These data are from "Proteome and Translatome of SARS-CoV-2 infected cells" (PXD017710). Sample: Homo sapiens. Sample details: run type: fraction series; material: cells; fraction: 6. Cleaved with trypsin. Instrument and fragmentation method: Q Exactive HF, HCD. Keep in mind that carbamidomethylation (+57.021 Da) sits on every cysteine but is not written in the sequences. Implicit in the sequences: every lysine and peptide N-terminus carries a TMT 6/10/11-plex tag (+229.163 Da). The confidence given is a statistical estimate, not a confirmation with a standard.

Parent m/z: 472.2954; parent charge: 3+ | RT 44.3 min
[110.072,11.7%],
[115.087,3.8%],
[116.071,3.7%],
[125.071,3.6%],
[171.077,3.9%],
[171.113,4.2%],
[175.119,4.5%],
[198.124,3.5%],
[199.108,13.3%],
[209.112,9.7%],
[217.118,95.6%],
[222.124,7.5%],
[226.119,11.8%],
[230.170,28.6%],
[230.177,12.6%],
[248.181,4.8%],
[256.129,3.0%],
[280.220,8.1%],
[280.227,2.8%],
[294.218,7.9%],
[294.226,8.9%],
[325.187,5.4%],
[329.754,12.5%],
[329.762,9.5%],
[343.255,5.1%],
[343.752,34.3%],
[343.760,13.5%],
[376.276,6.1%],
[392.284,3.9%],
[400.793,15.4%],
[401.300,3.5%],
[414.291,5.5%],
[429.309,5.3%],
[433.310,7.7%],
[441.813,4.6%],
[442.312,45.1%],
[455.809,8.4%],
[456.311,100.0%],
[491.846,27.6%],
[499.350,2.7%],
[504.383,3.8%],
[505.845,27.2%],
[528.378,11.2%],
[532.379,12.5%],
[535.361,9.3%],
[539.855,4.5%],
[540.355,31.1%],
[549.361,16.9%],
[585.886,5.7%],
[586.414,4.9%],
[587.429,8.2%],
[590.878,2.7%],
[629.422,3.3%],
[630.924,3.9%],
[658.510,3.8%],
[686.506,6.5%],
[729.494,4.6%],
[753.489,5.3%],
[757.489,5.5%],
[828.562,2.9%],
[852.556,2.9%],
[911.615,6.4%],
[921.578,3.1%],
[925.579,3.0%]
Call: KVPQVSTPT, probability 0.98
Modifications: only the fixed ones
Molecular formula: C58[13C]8H113N13[15N]2O18
Explained intensity: 54%
Neutral mass: 1413.864 Da
Fragment ions: {"b4++": 456.311, "y2": 217.118, "b2++": 343.752, "b6-H2O++": 540.355, "whole tag": 230.170, "b5++": 505.845, "b6++": 549.361, "y2-H2O": 199.108, "internal-PQ": 226.119, "b1": 587.429, "b1++": 294.218, "b2": 686.506, "b4": 911.615, "internal-VPQ": 325.187, "b3++": 392.284, "a2": 658.510, "internal-PQ-CO": 198.124, "b7-H2O++": 590.878}